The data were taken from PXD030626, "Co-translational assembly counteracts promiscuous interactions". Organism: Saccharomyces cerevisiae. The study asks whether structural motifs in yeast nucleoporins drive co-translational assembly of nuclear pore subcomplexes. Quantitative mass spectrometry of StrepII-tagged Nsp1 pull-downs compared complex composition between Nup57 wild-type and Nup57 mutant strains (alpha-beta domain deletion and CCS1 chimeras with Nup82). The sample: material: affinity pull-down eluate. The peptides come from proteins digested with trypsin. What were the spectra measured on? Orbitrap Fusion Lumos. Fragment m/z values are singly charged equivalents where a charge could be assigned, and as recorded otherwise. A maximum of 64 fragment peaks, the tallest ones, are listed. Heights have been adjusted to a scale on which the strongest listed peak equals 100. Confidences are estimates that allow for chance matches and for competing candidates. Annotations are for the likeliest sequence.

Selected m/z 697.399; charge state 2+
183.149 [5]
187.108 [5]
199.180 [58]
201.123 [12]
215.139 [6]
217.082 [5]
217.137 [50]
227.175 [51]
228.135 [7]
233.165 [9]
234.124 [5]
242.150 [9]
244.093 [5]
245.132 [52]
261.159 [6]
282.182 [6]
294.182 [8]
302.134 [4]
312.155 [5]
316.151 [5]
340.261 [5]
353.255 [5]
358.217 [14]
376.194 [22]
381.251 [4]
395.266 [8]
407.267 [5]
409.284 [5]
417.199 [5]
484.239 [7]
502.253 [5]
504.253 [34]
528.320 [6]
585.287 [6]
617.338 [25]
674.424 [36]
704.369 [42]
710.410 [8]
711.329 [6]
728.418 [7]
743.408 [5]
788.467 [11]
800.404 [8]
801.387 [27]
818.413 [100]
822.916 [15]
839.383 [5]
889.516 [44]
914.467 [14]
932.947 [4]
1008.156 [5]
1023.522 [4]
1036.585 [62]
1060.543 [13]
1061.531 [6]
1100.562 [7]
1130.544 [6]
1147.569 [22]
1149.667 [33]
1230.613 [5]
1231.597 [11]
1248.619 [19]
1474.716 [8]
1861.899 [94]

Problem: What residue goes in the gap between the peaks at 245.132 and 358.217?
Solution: Delta = 113.085; match: leucine or isoleucine (L/I) (residue mass 113.084).

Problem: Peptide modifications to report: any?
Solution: No, none.

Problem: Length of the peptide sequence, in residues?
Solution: Peptide length = 12 residues.

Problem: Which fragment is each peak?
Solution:
294.182  y2 +FK
407.267  y3 +I
674.424  y6 +PGL
788.467  y7 +N
889.516  y8 +T
1036.585  y9 +F
1149.667  y10 +I
245.132  b2 +ML
358.217  b3 +I
800.404  b7-NH3
217.137  a2
381.251  int(PGLI)
528.320  int(PGLIF)

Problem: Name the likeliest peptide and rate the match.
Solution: MLIFTNPGLIFK [firm]